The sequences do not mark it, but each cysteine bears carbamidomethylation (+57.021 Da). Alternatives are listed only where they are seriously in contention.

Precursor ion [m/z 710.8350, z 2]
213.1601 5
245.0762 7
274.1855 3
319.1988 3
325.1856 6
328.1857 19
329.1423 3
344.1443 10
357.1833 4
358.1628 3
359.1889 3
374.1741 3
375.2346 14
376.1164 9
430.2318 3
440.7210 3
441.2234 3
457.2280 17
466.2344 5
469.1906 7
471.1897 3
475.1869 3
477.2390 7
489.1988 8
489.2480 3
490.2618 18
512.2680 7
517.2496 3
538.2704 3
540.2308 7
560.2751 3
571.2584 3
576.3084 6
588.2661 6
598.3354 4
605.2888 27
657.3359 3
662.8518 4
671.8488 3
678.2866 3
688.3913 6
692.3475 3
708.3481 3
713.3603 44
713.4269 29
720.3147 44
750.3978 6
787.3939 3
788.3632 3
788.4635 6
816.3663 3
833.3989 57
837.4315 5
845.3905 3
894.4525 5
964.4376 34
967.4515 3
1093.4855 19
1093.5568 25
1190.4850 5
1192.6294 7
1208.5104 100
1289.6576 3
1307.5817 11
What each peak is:
274.1855  y(2)
375.2346  y(3)
490.2618  y(4)
605.2888  y(5)
720.3147  y(6)
833.3989  y(7)
964.4376  y(8)
1093.4855  y(9)
1208.5104  y(10)
1307.5817  y(11)
213.1601  b(2)
328.1857  b(3)
457.2280  b(4)
588.2661  b(5)
1190.4850  y(10)-H2O
560.2751  a(5)
245.0762  int(DE)
344.1443  int(VDE)
374.1741  int(EML)
376.1164  int(DEM)
475.1869  int(VDEM)
489.1988  int(DEML)
Likeliest peptide: IVDEMLDDDTVR
Probability: 99%
Other candidates: n/a
Modified residues: none; Elemental formula: C58H97N15O24S; Explained intensity: 62%; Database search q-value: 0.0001; Neutral mass: 1419.655 Da; Order not fixed by the main ion series: V11-R12

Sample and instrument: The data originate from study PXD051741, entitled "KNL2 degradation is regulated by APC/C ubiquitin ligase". Species sampled: Arabidopsis thaliana. Sample details: extract: IgG bead affinity purification, in-gel tryptic digest. Digest: trypsin. Instrument = maXis.